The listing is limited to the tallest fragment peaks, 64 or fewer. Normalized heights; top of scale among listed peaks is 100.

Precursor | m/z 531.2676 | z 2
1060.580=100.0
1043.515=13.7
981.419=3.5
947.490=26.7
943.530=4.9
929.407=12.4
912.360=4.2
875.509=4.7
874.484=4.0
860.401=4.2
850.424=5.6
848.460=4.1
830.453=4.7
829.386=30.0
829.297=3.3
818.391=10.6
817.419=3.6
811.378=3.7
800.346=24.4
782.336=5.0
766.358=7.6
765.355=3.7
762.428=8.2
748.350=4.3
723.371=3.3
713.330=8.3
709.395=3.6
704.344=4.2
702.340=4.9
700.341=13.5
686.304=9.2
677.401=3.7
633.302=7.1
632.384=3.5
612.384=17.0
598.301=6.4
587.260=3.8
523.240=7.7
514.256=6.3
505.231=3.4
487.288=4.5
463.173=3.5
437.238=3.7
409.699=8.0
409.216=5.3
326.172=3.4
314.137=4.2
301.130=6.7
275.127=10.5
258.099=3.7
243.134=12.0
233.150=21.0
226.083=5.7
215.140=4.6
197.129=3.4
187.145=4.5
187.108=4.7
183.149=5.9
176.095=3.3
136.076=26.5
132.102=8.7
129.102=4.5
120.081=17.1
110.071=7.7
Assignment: YHGQTLETL 0.99
Modifications: none
Mass error: +1.6 ppm
Share of listed intensity explained: 22%
Taxon: Homo sapiens
Observed mass: 1060.521 Da
Stretches of unproven order: Y1-H2, G3-T5
Fragment ions:
1060.580=100.0 unknown
1043.515=13.7 unknown
981.419=3.5 unknown
947.490=26.7 unknown
943.530=4.9 unknown
929.407=12.4 unknown
912.360=4.2 unknown
875.509=4.7 unknown
874.484=4.0 unknown
860.401=4.2 unknown
850.424=5.6 unknown
848.460=4.1 unknown
830.453=4.7 unknown
829.386=30.0 b7
829.297=3.3 unknown
818.391=10.6 unknown
817.419=3.6 unknown
811.378=3.7 b7-18
800.346=24.4 unknown
782.336=5.0 unknown
766.358=7.6 unknown
765.355=3.7 unknown
762.428=8.2 unknown
748.350=4.3 unknown
723.371=3.3 unknown
713.330=8.3 unknown
709.395=3.6 unknown
704.344=4.2 unknown
702.340=4.9 unknown
700.341=13.5 b6
686.304=9.2 unknown
677.401=3.7 unknown
633.302=7.1 unknown
632.384=3.5 unknown
612.384=17.0 unknown
598.301=6.4 unknown
587.260=3.8 b5
523.240=7.7 unknown
514.256=6.3 unknown
505.231=3.4 unknown
487.288=4.5 unknown
463.173=3.5 unknown
437.238=3.7 unknown
409.699=8.0 unknown
409.216=5.3 unknown
326.172=3.4 unknown
314.137=4.2 unknown
301.130=6.7 b2
275.127=10.5 unknown
258.099=3.7 unknown
243.134=12.0 unknown
233.150=21.0 y2
226.083=5.7 unknown
215.140=4.6 y2-18
197.129=3.4 unknown
187.145=4.5 unknown
187.108=4.7 unknown
183.149=5.9 unknown
176.095=3.3 unknown
136.076=26.5 immonium Y
132.102=8.7 y1
129.102=4.5 unknown
120.081=17.1 unknown
110.071=7.7 immonium H

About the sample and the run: Sample from Homo sapiens. Conditions of this sample: material: primary tumor tissue (colon); clinical group: colorectal adenocarcinoma; extract: HLA class I peptides (W6/32 immunoprecipitation). The peptides were analyzed without enzymatic digestion. Analysis was carried out on Orbitrap Ascend.